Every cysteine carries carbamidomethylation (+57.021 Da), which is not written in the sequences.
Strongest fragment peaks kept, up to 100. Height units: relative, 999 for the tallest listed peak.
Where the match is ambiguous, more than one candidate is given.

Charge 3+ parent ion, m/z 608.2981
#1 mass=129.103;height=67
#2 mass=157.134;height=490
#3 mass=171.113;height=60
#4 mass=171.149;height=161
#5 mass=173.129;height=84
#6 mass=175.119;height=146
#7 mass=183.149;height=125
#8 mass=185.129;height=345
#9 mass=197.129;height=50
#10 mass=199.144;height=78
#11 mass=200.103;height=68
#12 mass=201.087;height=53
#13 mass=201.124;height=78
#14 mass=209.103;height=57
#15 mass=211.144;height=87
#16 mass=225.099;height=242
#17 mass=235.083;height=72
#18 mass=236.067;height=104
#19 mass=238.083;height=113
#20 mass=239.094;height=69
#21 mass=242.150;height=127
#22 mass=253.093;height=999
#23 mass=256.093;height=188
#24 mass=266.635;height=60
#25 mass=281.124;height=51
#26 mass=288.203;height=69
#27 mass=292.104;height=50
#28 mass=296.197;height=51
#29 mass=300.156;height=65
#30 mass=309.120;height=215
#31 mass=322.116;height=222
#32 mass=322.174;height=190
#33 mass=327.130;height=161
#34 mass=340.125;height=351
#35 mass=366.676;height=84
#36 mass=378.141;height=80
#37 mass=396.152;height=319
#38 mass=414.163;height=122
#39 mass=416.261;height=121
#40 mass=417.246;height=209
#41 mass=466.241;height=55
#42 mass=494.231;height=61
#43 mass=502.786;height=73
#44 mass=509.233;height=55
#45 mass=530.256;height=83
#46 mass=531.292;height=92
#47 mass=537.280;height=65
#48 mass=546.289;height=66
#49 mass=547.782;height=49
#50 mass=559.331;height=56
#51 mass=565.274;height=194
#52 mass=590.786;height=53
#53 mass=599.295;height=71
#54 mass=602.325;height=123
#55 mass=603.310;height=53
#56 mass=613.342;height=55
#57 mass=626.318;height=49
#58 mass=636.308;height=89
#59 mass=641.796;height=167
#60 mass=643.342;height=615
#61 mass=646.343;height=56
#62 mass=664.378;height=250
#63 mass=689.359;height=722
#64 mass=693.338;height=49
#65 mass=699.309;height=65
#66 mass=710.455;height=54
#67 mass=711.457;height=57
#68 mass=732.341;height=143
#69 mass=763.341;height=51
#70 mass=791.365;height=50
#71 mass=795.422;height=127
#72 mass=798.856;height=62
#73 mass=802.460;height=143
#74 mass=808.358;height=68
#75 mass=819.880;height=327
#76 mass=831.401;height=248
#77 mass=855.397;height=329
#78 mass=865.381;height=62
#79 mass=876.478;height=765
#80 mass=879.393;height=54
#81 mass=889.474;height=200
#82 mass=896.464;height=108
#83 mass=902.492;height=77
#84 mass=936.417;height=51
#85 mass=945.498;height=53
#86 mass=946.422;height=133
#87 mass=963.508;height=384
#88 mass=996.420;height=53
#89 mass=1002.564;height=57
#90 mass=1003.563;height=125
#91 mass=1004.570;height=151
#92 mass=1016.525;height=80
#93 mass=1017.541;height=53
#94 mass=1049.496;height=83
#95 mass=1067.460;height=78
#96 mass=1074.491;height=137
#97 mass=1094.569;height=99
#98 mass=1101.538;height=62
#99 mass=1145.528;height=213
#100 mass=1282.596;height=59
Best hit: IAGALDHAQDGMPEERI
Confidence: 99%
PTMs: none
Molecular formula: C76H123N23O27S
Calculated monoisotopic mass: 1821.8679 Da
Precursor mass error: +2.5 ppm
Bonds covered: 14 of 16
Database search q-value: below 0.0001
Protein: Coenzyme A biosynthesis bifunctional protein CoaBC (coaBC, A1B934)
Organism: Paracoccus denitrificans
Order taken from the database: A4-L5, R16-I17
Assigned peaks:
mz,ion
157.13,a2+
185.13,b2+
200.10,internal AGA
242.15,b3+
288.20,y2+
300.16,internal ALD
322.17,y5++
417.25,y3+
546.29,y4+
626.32,y5-NH3+
641.80,y11++
643.34,y5+
699.31,y12++
791.37,y14++
819.88,y15++
831.40,y7+
855.40,y16++
946.42,y8+
1049.50,b11+
1074.49,y9+
1145.53,y10+
1282.60,y11+

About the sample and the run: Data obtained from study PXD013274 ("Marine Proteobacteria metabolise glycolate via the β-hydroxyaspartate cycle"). Taxonomy: Paracoccus denitrificans PD1222. Conditions of this sample: strain: PD1222; material: cells; time: mid-exponential phase; extract: SDS lysate, tryptic peptides (SP3). Proteins were proteolysed with trypsin. Spectrometer: Q Exactive.